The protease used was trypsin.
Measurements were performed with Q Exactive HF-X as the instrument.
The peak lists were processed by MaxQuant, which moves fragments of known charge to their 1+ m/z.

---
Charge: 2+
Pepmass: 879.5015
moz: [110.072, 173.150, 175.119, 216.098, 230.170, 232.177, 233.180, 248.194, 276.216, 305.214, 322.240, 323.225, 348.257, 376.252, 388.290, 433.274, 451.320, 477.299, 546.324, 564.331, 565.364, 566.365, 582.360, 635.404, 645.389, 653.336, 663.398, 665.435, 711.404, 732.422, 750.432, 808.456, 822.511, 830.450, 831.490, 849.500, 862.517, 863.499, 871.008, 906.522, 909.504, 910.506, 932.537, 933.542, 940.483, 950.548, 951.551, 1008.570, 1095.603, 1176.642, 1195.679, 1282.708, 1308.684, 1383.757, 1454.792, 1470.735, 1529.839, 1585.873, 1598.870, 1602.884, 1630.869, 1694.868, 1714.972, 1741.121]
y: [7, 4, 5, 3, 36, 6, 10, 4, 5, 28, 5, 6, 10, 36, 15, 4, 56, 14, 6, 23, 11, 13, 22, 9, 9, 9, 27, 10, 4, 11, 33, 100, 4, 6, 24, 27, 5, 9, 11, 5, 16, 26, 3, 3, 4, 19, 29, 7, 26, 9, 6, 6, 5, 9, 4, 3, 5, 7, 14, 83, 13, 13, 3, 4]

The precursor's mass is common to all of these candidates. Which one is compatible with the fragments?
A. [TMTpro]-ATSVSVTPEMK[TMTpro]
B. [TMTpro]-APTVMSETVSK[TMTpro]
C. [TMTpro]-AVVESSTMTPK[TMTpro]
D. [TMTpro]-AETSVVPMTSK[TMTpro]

Choose A, [TMTpro]-ATSVSVTPEMK[TMTpro]. b and y ions matched in the spectrum: 15 for A, 2 for B, 2 for C and 2 for D.

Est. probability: 0.99
Explained peaks: y4 808.456 | y1 451.320 | b1 376.252 | b5 750.432 | cleaved tag 305.214 | b6 849.500 | b4 663.398 | y7 1095.603 | b6-H2O 831.490 | b3 564.331 | y2 582.360 | b7 950.548 | y5 909.504 | b2 477.299 | b5-H2O 732.422 | a1 348.257 | b9 1176.642 | a4 635.404 | b4-H2O 645.389 | y6 1008.570 | b3-H2O 546.324 | y3 711.404 | b7-H2O M+1 933.542 | b7-H2O 932.537